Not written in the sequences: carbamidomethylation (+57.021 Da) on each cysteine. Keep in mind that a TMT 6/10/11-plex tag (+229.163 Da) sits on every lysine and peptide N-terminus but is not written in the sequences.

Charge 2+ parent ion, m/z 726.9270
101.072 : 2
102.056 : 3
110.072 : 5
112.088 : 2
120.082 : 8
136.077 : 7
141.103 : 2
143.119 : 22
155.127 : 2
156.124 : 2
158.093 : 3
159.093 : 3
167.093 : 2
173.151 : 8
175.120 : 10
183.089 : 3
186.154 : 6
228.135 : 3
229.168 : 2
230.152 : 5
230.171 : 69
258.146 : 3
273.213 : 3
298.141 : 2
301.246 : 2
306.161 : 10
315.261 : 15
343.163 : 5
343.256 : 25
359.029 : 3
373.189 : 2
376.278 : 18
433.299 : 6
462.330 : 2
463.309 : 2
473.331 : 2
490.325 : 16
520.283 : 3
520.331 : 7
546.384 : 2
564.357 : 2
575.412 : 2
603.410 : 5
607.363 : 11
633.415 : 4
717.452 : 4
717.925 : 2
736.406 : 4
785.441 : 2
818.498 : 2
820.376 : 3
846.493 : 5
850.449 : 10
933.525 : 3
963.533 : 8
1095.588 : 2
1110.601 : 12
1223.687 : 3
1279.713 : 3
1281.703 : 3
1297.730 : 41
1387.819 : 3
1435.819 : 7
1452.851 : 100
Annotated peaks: immonium E (102.056) | immonium F (120.082) | intact tag (230.171) | a1 (315.261) | b1 (343.256) | y1 (376.278) | a2 (462.330) | y2 (463.309) | b2 (490.325) | y3 (520.331) | a3 (575.412) | b3 (603.410) | y4 (607.363) | b4 (717.452) | precursor-H2O++ (717.925) | y5 (736.406) | a5 (818.498) | b5 (846.493) | y6 (850.449) | b6 (933.525) | y7 (963.533) | y8 (1110.601) | precursor (1452.851)
Proposed peptides:
  LFLNESGSK - 0.99
Modifications: only the fixed ones
Matched intensity: 62%
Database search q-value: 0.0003
Taxon: Cupriavidus necator
Termini: one end was not made by the enzyme

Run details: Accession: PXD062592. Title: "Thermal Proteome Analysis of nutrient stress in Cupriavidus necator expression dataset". Organism of origin: Cupriavidus necator H16. Sample details: strain: H16; material: cells. Peptides were produced with trypsin as the protease. Instrument | Q Exactive. Peaks come from MaxQuant's processed lists, in which most multiply charged fragments are given as 1+.